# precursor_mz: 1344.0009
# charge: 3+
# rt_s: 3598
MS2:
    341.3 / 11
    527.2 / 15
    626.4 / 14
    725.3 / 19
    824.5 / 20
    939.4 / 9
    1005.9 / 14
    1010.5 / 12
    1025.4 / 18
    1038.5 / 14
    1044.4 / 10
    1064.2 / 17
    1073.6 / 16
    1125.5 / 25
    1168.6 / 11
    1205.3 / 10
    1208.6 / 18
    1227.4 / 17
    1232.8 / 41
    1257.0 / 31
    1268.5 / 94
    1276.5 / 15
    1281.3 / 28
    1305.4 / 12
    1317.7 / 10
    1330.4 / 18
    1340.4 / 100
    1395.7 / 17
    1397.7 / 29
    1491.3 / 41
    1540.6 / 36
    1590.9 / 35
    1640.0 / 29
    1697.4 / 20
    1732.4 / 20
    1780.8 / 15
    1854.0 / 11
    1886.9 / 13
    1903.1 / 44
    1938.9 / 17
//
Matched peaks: 939.4 [y7] | 1038.5 [y8 +V] | 1395.7 [y12] | 1780.8 [y16] | 1938.9 [y18 +SA] | 1227.4 [y23²⁺] | 1340.4 [y25²⁺ +PE] | 1397.7 [y26²⁺ +D] | 1540.6 [y28²⁺ +VW] | 1125.5 [b22²⁺] | 1268.5 [b25²⁺ +GTQ] | 824.5 [a9] | 1208.6 [a12] | 725.3 [a8 or b14²⁺] | 1732.4 [y32²⁺ or b34-H2O²⁺] | 1854.0 [y35²⁺ or b36-H2O²⁺]
Peptide matches:
  IIPGADADVVVWDPEATKTISAGTQVQGGDVNLYENMR, 0.90
Modified residues: none
Monoisotopic mass: 4028.9790 Da
Explained intensity: 49%
Bond coverage: 10 of 37
From protein: Dihydropyrimidinase-related protein 5 isoform X1 (DPYSL5, A0ABM5F8S4)
Residues: 398-435

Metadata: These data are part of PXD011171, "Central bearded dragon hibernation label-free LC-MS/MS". Sample origin: Pogona vitticeps. Proteins were cut into peptides with trypsin. MS used: Orbitrap Fusion Lumos. Fragments were measured at unit resolution, so match them within 0.5 m/z.